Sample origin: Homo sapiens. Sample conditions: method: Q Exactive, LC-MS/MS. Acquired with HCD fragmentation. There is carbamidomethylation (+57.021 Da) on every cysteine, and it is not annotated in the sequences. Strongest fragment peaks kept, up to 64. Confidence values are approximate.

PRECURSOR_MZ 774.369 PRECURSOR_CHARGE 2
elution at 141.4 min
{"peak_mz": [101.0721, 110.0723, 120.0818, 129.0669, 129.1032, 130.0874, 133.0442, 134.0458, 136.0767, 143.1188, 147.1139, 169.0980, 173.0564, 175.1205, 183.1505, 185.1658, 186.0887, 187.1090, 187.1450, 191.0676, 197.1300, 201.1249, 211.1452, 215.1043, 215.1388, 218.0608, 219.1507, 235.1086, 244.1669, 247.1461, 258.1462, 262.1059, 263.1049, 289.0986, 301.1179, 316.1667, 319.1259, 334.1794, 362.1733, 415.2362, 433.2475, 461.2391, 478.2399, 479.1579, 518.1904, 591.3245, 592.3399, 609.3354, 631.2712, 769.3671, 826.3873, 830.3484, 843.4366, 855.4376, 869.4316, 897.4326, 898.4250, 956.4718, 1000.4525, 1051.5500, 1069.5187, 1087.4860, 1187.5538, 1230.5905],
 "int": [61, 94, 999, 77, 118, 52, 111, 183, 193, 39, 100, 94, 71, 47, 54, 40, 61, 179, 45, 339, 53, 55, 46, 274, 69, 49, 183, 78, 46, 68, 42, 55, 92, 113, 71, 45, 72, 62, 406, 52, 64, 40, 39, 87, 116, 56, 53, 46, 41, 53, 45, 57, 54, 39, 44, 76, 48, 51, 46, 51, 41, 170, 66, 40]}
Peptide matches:
1. VDFVSGLHTLCGAGD (firm)
Elemental formula: C66H102N18O23S; Intensity explained: 72%; Backbone bonds with an ion: 12 of 14; Protein: Homogentisate 1,2-dioxygenase (HGD, Q93099); Location: 110-124
Annotation: [(101.0721, "internal-GA-CO"), (110.0723, "H immonium"), (120.0818, "F immonium"), (129.0669, "internal-GA"), (133.0442, "C(cam) immonium"), (134.0458, "y(1)"), (173.0564, "y(2)-H2O"), (186.0887, "internal-GAG"), (187.1090, "a(2)"), (187.1450, "internal-TL-CO"), (191.0676, "y(2)"), (197.1300, "internal-TL-H2O"), (215.1043, "b(2)"), (215.1388, "internal-TL"), (218.0608, "internal-CG"), (219.1507, "internal-FV-CO"), (235.1086, "internal-DF-CO"), (247.1461, "internal-FV"), (258.1462, "internal-SGL"), (262.1059, "y(3)"), (263.1049, "internal-DF"), (289.0986, "internal-CGA"), (301.1179, "y(4)-H2O"), (319.1259, "y(4)"), (334.1794, "a(3)"), (362.1733, "b(3)"), (433.2475, "a(4)"), (461.2391, "b(4)"), (479.1579, "y(5)"), (830.3484, "y(8)"), (855.4376, "b(8)"), (956.4718, "b(9)"), (1000.4525, "y(10)"), (1051.5500, "b(10)-H2O"), (1087.4860, "y(11)")]